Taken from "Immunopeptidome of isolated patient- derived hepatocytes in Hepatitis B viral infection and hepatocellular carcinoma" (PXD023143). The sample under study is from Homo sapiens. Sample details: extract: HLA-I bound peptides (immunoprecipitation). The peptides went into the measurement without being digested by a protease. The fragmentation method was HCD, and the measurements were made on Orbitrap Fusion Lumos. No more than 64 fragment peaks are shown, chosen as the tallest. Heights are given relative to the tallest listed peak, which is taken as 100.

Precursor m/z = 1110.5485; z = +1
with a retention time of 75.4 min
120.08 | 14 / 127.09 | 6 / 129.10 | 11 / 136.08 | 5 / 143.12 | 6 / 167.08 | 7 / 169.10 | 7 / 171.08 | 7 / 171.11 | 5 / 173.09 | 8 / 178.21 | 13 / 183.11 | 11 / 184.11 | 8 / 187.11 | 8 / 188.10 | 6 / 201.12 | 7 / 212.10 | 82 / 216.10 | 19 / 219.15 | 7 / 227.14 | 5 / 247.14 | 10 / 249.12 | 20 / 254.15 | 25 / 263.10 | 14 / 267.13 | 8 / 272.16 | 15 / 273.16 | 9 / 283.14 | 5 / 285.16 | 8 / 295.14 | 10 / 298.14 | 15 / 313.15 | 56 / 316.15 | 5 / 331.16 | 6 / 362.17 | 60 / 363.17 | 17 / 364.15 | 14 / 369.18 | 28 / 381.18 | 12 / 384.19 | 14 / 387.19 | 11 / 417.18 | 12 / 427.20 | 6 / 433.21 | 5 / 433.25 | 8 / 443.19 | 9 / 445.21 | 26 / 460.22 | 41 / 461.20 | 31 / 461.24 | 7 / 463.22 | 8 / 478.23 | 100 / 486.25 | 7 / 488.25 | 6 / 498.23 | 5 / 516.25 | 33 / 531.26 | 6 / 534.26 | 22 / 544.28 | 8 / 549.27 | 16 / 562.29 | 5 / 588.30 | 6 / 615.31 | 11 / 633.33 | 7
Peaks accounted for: 120.08 = immonium F; 219.15 = a2; 247.14 = b2; 249.12 = y2-H2O; 254.15 = internal VTA-H2O; 267.13 = y2; 272.16 = internal VTA; 283.14 = internal APN; 295.14 = internal PNT-H2O; 298.14 = internal DVT-H2O; 313.15 = internal PNT; 316.15 = internal DVT; 362.17 = b3; 363.17 = y3-H2O; 381.18 = y3; 384.19 = internal TAPN; 387.19 = internal DVTA; 433.25 = a4; 460.22 = y4-H2O; 461.24 = b4; 463.22 = internal FDVT; 478.23 = y4; 531.26 = y5-H2O; 544.28 = b5-H2O; 549.27 = y5; 562.29 = b5; 615.31 = b6-H2O; 633.33 = b6
Sequence: VFDVTAPNTF, high, 99%
Molecular formula: C52H75N11O16; Monoisotopic mass: 1109.5393 Da; Precursor error: +1.7 ppm; Share of listed intensity explained: 53%; Backbone bonds with an ion: 7 of 9; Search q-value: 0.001; Measured neutral mass: 1109.541 Da; Order taken from the database: V1-F2, T9-F10